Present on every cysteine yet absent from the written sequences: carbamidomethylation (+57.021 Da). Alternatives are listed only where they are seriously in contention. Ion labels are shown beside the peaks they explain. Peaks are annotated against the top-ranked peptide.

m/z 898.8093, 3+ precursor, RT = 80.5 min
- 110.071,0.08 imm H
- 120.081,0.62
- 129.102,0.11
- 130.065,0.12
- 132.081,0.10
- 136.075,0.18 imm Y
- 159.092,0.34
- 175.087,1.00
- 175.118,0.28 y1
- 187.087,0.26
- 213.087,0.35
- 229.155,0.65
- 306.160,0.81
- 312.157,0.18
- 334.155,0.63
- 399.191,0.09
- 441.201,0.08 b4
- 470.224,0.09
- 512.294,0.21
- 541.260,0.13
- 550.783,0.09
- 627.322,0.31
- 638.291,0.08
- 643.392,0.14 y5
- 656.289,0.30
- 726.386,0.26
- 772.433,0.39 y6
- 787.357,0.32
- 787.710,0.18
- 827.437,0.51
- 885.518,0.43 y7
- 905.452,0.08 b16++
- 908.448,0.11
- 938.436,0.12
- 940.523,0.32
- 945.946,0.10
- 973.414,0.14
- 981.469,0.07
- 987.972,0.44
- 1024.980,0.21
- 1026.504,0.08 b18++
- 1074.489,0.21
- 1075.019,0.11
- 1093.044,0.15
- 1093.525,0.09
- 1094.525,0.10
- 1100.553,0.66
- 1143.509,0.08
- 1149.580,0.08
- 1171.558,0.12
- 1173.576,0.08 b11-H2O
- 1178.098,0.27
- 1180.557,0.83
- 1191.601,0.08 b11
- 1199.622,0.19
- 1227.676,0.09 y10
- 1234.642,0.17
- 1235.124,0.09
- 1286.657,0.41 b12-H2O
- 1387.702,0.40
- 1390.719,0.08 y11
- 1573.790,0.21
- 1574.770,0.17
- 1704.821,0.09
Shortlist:
1. DDPIINTHLATLYDNLLEQNLIR - 0.90
Chemical formula: C119H192N32O39
Calculated mass: 2693.4024 Da
Bond coverage: 8 of 22
Neutral mass: 2693.406 Da
Order not fixed by the main ion series: D1-I4, I5-T11, D14-L16, Q19-I22
Another precursor seems to contribute: FWPDVSAADMWTSVCLTVDTVHR (3+), giving b2 334.155, y4 512.294, y5 627.322, y6 726.386, y7 827.437, y8 940.523, y9 1100.553, y10 1199.622, y12 1387.702, y13 1573.790, y14 1704.821

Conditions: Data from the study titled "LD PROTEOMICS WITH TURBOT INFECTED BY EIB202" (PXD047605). The biological source of the sample is Scophthalmus maximus. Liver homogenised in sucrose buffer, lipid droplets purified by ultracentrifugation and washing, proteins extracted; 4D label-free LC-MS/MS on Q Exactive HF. Conditions of this sample: material: liver lipid droplets; time: 48 hours post-injection; treatment: PBS injection (control). Proteins were digested with trypsin. Instrument and fragmentation method: Q Exactive HF, HCD.